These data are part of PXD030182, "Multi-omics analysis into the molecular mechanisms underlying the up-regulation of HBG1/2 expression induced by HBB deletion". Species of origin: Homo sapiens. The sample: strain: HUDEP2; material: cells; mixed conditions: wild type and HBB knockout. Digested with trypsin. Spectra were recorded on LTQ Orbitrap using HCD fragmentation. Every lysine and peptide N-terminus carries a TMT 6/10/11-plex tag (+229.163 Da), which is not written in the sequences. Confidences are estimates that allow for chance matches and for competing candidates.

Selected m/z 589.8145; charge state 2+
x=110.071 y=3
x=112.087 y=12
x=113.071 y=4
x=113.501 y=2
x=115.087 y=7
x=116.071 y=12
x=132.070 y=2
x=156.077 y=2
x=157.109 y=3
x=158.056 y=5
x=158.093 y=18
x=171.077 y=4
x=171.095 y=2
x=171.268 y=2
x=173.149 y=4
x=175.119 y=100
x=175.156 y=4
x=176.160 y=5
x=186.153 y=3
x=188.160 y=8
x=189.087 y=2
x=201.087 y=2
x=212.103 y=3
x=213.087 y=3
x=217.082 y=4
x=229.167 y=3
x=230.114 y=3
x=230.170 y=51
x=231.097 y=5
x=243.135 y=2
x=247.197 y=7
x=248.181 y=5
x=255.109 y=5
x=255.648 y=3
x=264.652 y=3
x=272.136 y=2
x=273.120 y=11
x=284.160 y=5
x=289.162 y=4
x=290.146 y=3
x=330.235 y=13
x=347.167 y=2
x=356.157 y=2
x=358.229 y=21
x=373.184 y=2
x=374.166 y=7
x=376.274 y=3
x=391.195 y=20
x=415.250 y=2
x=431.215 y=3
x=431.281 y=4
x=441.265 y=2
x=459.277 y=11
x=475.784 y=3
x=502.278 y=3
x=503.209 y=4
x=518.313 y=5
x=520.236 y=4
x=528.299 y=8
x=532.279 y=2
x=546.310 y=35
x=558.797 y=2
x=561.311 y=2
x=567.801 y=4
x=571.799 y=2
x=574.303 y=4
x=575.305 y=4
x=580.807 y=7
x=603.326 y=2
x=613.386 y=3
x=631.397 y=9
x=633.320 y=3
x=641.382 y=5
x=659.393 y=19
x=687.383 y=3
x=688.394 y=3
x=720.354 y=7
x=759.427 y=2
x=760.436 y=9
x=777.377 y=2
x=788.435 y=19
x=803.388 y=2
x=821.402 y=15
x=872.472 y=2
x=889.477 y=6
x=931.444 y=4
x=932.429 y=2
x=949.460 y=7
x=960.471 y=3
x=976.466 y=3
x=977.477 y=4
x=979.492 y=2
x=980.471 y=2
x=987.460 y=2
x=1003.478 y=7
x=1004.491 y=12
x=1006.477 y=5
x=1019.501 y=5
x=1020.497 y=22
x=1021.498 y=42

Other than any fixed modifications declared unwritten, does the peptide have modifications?
The answer is no.

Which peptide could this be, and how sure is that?
1. QTSIETDR, near certain, 99%

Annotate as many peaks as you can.
112.087 imm R-NH3, 157.109 y1-H2O, 158.093 y1-NH3, 171.077 TS-H2O internal, 175.119 y1, 189.087 TS internal, 213.087 ET-H2O internal, 217.082 TD internal, 230.170 cleaved tag, 231.097 ET internal, 243.135 IE internal, 272.136 y2-H2O, 273.120 y2-NH3, 290.146 y2, 330.235 a1, 358.229 b1, 373.184 y3-H2O, 374.166 y3-NH3, 391.195 y3, 431.215 TSIE internal, 431.281 a2, 441.265 b2-H2O, 459.277 b2, 503.209 y4-NH3, 518.313 a3, 520.236 y4, 528.299 b3-H2O, 546.310 b3, 580.807 precursor-H2O²⁺, 631.397 a4, 633.320 y5, 641.382 b4-H2O, 659.393 b4, 720.354 y6, 760.436 a5, 788.435 b5, 803.388 y7-H2O, 821.402 y7, 889.477 b6

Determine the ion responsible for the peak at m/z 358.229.
That's b1 at m/z 358.229, in other words the first residue (Q), charge 1+.